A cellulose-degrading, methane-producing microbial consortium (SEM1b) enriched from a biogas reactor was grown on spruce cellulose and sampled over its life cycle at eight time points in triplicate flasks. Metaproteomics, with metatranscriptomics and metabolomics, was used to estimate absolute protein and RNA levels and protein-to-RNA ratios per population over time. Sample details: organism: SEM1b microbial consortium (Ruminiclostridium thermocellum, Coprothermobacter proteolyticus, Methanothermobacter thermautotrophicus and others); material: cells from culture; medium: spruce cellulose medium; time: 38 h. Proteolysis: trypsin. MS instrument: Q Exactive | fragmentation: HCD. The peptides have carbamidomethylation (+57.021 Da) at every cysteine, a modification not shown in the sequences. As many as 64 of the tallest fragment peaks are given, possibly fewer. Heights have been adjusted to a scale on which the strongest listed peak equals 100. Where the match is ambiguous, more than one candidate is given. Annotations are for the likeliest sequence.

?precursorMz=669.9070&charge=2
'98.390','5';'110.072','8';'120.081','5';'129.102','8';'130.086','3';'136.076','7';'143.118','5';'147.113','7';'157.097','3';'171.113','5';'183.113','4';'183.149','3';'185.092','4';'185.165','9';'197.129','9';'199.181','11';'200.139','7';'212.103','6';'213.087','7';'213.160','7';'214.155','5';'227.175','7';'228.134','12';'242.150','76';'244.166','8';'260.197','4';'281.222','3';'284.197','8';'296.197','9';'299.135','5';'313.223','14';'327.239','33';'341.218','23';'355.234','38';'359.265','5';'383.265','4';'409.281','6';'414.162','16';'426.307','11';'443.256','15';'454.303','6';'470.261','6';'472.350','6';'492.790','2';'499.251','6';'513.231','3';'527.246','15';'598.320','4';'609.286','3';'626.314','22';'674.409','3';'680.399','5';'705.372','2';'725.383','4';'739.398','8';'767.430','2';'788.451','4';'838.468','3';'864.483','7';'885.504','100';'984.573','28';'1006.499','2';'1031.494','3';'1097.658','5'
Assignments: [(147.11, "y1"), (260.20, "y2"), (359.27, "y3"), (472.35, "y4"), (674.41, "y6"), (788.45, "y7"), (885.50, "y8"), (443.26, "y8++"), (984.57, "y9"), (492.79, "y9++"), (1097.66, "y10"), (242.15, "b3"), (355.23, "b4"), (454.30, "b5"), (129.10, "y1-H2O"), (130.09, "y1-NH3"), (214.16, "a3"), (327.24, "a4"), (426.31, "a5"), (143.12, "internal GL-CO"), (171.11, "internal GL"), (185.17, "internal IV-CO"), (197.13, "internal VP"), (199.18, "internal LI-CO"), (212.10, "internal PN"), (213.16, "internal IV"), (227.18, "internal LI"), (284.20, "internal GLI"), (299.14, "internal PNS"), (383.27, "internal GLIV"), (414.16, "internal PNSD"), (527.25, "internal PNSDI"), (626.31, "internal PNSDIV")]
Sequence: AGLIVPNSDIVIK
Confidence in the match: high
Theoretical neutral mass: 1337.7919 Da
Bonds covered: 9 of 12
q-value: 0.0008
Protein match: 3-phosphoshikimate 1-carboxyvinyltransferase (aroA, A3DGD9)
Residues: 240-252
Protein's organism: Acetivibrio thermocellus
Cleavage: one end was not made by the enzyme
Residues whose order the peaks leave open: A1-L3, S8-D9